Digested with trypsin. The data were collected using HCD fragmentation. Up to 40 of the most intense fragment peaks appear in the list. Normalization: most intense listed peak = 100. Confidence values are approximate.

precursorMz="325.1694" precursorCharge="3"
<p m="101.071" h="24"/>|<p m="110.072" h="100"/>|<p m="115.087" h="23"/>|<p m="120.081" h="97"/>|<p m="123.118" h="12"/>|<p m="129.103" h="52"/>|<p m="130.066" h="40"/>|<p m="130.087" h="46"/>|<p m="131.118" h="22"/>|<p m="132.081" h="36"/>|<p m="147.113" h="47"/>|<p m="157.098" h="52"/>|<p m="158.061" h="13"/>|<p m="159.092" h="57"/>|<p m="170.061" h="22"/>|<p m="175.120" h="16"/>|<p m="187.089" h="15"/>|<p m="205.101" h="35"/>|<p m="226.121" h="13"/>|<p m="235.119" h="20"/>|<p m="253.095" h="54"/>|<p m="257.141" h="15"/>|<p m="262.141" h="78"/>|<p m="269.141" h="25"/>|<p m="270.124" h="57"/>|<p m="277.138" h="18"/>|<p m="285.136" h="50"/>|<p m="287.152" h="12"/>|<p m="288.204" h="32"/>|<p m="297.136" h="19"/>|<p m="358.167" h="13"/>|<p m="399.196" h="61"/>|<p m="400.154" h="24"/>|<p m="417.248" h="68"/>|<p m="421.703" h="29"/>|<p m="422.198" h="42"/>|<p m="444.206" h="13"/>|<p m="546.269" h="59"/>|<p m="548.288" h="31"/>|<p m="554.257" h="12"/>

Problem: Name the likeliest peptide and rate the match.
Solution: IQWFHDK, probability 95%

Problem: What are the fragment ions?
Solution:
  101.071 imm. Q
  110.072 imm. H
  120.081 imm. F
  129.103 y1-H2O
  130.087 y1-NH3
  147.113 y1
  159.092 imm. W
  253.095 int HD
  257.141 int FH-CO
  262.141 y2
  285.136 int FH
  358.167 y5-NH3++
  399.196 y3
  421.703 y6-H2O++
  422.198 y6-NH3++
  546.269 y4

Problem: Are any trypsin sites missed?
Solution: No site was missed.